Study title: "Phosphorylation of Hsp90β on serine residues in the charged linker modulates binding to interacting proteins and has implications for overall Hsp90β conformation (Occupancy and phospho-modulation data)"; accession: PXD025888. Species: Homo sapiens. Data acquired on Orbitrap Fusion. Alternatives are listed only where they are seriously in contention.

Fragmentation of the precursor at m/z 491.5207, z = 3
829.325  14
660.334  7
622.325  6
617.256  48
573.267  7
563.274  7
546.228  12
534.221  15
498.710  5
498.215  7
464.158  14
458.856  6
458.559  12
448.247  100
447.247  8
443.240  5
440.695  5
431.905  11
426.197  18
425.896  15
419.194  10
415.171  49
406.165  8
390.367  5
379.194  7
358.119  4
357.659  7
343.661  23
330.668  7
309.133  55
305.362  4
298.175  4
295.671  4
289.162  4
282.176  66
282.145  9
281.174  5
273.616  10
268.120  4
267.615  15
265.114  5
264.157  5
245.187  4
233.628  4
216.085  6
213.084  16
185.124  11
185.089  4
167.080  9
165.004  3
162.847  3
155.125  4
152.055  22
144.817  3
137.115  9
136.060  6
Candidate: DR[Label:13C(6)15N(4)]HDT[Phospho]PDPS[Phospho]PR[Label:13C(6)15N(4)], 0.99
Modifications: a heavy SILAC label on R2, phosphorylation on T5, phosphorylation on S9 and a heavy SILAC label on R11
Formula: C40[13C]12H83N11[15N]8O26P2
Calculated monoisotopic mass: 1471.5397 Da
Bonds covered: 6 of 10
Protein: BUD13 homolog (BUD13, Q9BRD0)
Precursor neutral mass: 1471.540 Da
Assignments: y1 (185.124), y2 (282.176), y4 (546.228), y4²⁺ (273.616), b3 (419.194), b4 (534.221), b4²⁺ (267.615), b5²⁺ (358.119), b7²⁺ (464.158), y3-H2O²⁺ (216.085), y4-H3PO4 (448.247), y5-H3PO4 (563.274), y6-H3PO4²⁺ (330.668), b2-NH3 (265.114), b5-H3PO4 (617.256), b5-H3PO4²⁺ (309.133), b6-H3PO4²⁺ (357.659), b7-H3PO4 (829.325), b7-H3PO4²⁺ (415.171), precursor-H3PO4³⁺ (458.856), int(PD-CO) (185.089), int(PD) (213.084), b4²⁺ M+1 (268.120)